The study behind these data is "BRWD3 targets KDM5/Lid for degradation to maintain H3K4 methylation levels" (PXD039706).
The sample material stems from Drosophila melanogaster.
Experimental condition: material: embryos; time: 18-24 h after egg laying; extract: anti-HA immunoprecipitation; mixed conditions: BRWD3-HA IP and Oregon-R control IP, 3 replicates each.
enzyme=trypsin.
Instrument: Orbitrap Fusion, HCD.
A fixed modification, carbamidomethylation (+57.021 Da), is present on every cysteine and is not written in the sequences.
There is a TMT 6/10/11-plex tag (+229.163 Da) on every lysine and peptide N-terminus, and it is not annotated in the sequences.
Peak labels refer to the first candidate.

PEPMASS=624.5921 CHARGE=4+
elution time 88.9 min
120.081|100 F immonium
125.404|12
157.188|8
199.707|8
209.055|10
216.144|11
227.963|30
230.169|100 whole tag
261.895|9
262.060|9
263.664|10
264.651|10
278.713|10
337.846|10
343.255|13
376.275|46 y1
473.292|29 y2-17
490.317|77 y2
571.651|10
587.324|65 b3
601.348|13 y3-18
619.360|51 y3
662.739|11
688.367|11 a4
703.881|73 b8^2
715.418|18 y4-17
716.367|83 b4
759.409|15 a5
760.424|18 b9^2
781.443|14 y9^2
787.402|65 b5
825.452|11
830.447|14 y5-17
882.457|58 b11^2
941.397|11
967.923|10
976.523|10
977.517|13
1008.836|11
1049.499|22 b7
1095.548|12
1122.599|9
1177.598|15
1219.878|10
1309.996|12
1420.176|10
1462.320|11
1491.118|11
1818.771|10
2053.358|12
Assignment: ELDEAFDKIEDLENK
Assignment confidence: 98%
Modifications: only the fixed ones
Formula: C102[13C]12H182N21[15N]3O37
Theoretical neutral mass: 2494.3411 Da
Mass error: -0.7 ppm
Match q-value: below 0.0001